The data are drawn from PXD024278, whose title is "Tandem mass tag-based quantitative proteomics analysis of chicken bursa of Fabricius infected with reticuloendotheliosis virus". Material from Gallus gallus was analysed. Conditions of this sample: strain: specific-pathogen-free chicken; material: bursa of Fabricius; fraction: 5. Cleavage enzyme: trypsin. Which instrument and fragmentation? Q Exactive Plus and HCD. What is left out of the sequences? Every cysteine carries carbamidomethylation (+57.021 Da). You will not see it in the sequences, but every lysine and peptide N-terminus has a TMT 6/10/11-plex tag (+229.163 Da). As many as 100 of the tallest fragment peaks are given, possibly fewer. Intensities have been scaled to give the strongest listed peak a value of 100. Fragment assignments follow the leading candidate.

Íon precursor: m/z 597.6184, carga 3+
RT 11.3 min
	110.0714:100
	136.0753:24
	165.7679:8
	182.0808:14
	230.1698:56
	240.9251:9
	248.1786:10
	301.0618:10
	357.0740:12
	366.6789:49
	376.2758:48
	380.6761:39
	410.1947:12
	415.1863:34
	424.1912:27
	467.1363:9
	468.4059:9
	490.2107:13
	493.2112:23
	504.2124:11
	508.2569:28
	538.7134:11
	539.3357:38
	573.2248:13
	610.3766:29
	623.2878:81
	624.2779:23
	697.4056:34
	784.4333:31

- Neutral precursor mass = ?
  Using (m/z − 1.00728) × 3, the mass is 1789.833 Da.

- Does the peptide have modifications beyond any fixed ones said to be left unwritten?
  No modifications to list.

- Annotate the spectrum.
  376.2758 (y1 +K), 539.3357 (y2 +Y), 610.3766 (y3 +A), 697.4056 (y4 +S), 784.4333 (y5 +S), 508.2569 (b2 +YD), 623.2878 (b3 +D), 380.6761 (b4++ +H), 424.1912 (b5++ +S), 504.2124 (b6++ +C), 415.1863 (b5-H2O++), 538.7134 (b7-H2O++), 110.0714 (imm. H), 136.0753 (imm. Y), 230.1698 (cleaved tag)

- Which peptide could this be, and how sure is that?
  YDDHSCSSAYK, probability 99%